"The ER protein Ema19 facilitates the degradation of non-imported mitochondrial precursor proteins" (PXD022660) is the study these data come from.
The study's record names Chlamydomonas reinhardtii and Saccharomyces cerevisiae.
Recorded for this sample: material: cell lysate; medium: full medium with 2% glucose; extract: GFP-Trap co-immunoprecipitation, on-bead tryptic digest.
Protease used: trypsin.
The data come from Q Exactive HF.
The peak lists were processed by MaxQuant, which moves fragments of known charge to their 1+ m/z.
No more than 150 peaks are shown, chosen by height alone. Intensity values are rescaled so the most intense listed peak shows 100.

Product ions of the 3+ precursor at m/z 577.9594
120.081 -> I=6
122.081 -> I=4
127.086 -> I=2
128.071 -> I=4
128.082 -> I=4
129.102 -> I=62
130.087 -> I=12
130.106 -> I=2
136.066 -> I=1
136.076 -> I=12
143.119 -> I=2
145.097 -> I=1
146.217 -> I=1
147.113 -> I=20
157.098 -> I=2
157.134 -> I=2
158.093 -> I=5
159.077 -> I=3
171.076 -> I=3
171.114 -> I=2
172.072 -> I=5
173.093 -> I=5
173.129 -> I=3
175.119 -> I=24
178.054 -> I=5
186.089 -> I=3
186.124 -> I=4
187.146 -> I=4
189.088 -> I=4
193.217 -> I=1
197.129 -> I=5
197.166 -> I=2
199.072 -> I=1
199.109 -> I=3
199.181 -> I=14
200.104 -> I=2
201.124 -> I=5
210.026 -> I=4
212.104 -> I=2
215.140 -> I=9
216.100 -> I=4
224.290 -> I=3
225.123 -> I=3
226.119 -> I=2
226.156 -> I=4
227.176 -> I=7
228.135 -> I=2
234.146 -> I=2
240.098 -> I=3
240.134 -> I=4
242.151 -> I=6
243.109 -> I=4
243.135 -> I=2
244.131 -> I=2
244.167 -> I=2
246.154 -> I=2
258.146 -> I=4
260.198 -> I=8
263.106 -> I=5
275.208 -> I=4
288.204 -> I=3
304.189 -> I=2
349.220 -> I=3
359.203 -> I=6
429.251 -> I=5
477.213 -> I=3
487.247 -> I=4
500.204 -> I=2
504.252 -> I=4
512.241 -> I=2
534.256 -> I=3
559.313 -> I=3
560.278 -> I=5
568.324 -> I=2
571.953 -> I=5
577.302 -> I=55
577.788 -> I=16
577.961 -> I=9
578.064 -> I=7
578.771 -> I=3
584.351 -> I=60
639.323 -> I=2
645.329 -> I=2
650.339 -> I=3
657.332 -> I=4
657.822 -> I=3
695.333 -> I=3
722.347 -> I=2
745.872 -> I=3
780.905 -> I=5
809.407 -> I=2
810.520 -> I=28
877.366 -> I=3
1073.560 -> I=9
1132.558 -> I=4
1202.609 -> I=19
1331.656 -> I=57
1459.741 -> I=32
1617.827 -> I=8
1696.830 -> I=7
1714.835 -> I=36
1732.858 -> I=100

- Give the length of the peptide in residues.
  Its length is 15 residues.

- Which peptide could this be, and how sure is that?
  1. NGTKEESENGREIIR - very strong

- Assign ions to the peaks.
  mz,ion
158.093,y1-NH3
172.072,b2
175.119,y1
288.204,y2
429.251,y7++
512.241,b5-H2O
571.953,precursor-H2O+++
577.961,precursor+++
657.332,y11-H2O++
657.822,y11-NH3++
780.905,y13++
809.407,y14++
1073.560,y9
1202.609,y10
1331.656,y11
1459.741,y12
1617.827,y14

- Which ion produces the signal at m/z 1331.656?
  m/z 1331.656 is identified as y11, representing the last 11 residues (EESENGREIIR), charge 1+.

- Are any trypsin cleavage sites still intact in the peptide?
  Uncut after K4 and R11; total 2.

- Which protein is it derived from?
  Nonsense-mediated decay protein 4 (NMD4, Q12129, Saccharomyces cerevisiae), residues 185 to 199.

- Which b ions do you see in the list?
  b2.